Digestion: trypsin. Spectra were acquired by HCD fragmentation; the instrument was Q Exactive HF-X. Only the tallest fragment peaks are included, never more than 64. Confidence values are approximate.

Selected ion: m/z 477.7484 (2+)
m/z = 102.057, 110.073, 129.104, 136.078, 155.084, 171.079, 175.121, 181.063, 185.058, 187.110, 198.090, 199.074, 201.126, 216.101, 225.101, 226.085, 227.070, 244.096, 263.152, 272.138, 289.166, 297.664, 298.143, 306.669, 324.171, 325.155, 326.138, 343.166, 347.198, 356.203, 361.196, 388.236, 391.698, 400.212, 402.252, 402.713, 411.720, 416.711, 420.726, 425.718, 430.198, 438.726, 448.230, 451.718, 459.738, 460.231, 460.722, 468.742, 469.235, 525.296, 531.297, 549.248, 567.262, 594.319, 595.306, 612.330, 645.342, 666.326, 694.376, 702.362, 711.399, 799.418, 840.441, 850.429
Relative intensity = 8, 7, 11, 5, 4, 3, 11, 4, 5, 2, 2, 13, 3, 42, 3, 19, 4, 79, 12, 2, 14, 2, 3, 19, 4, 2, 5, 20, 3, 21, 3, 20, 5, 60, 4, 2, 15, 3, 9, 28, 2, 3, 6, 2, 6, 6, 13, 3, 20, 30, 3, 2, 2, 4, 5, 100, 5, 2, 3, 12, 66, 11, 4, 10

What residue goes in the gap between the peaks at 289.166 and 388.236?
Delta = 99.070; match: valine (V) (residue mass 99.068).

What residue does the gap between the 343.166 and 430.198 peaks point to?
The gap amounts to 87.032; the matching residue is serine (S) at residue mass 87.032.

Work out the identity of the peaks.
175.121,y1 +R
289.166,y2 +N
388.236,y3 +V
525.296,y4 +H
263.152,y4++
612.330,y5 +S
306.669,y5++
711.399,y6 +V
356.203,y6++
840.441,y7 +E
420.726,y7++
244.096,b2 +NE
343.166,b3 +V
430.198,b4 +S
567.262,b5 +H
666.326,b6 +V
272.138,y2-NH3
594.319,y5-H2O
595.306,y5-NH3
297.664,y5-H2O++
694.376,y6-NH3
347.198,y6-H2O++
411.720,y7-H2O++
226.085,b2-H2O
227.070,b2-NH3
325.155,b3-H2O
326.138,b3-NH3
549.248,b5-H2O
216.101,a2
468.742,precursor-H2O++
469.235,precursor-NH3++
187.110,internal VS
225.101,internal SH
324.171,internal VSH
102.057,Imm-E
110.073,Imm-H

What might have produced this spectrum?
1. NEVSHVNR - near certain, 99%

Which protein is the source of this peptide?
GMP synthase [glutamine-hydrolyzing] (guaA, A0A5F0MV55, Carnobacterium divergens), residues 489 to 496 (shared; other genes: 1).

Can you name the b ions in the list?
b2, b3, b4, b5 and b6.

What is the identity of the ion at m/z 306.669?
Peak m/z 306.669 -> y5++: the last 5 residues (SHVNR), charge 2+.